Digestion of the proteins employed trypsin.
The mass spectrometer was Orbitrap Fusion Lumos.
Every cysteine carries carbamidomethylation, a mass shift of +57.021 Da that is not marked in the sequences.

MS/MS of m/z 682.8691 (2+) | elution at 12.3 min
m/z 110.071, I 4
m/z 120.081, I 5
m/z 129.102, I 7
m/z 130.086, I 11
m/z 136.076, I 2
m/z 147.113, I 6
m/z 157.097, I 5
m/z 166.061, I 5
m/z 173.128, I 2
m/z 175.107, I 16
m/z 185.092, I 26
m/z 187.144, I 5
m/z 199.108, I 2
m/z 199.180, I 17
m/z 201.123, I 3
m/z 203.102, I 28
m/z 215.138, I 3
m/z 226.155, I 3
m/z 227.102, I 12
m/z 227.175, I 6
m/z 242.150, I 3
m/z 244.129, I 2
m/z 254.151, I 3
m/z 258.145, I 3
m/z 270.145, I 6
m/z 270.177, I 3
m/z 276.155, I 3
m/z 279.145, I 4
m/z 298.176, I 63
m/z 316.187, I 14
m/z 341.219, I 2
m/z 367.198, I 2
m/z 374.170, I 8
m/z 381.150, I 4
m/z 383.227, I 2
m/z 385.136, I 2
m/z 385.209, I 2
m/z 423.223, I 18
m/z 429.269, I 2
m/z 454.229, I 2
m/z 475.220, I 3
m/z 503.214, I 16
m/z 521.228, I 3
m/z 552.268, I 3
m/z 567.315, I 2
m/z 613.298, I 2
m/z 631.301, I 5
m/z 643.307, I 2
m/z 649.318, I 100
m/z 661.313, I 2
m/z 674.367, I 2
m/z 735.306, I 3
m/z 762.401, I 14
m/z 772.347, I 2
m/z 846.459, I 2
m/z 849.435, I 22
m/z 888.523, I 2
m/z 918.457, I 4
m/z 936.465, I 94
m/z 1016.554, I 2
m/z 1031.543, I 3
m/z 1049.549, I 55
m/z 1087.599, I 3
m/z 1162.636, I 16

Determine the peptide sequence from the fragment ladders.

A precursor at m/z 682.8691 with charge 2+ means a neutral mass of 1363.724 Da.

y series, reading in from the C-terminus, initial value water plus a proton (19.018):
y1 147.113: +128.095 = K
y2 276.155: +129.042 = E
y3 423.223: +147.068 = F
y4 552.268: +129.045 = E
y5 649.318: +97.050 = P
y6 762.401: +113.083 = L/I
y7 849.435: +87.034 = S
y8 936.465: +87.030 = S
y9 1049.549: +113.084 = L/I
y10 1162.636: +113.087 = L/I
Last y -> MH+ (whole peptide): 202.09 = a gap that fits A + M, or T + T (order open)

b series, reading in from the N-terminus, initial value a proton (1.007):
b2 203.102: +202.095 = a gap that fits A + M, or T + T (order open)
b3 316.187: +113.085 = L/I
b4 429.269: +113.082 = L/I

Putting the steps together: {202.095}LLSSLPEFEK. This is not a full sequence. L is written for L/I.

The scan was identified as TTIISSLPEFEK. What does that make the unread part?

202.095: TT, 202.095 by calculation
Total: 1363.723 Da calculated, 1363.724 Da from the precursor.

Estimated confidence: 0.99
Peak assignments: 120.081 F immonium; 129.102 y1-H2O; 130.086 y1-NH3; 147.113 y1; 173.128 internal IS-CO; 175.107 a2; 185.092 b2-H2O; 187.144 internal TI-CO; 199.108 internal PE-CO; 199.180 internal II-CO; 201.123 internal IS; 203.102 b2; 215.138 internal TI; 227.102 internal PE; 227.175 internal II; 258.145 y2-H2O; 276.155 y2; 298.176 b3-H2O; 316.187 b3; 374.170 internal PEF; 385.209 internal SSLP; 423.223 y3; 429.269 b4; 503.214 internal PEFE; 552.268 y4; 631.301 y5-H2O; 649.318 y5; 762.401 y6; 849.435 y7; 918.457 y8-H2O; 936.465 y8; 1031.543 y9-H2O; 1049.549 y9; 1162.636 y10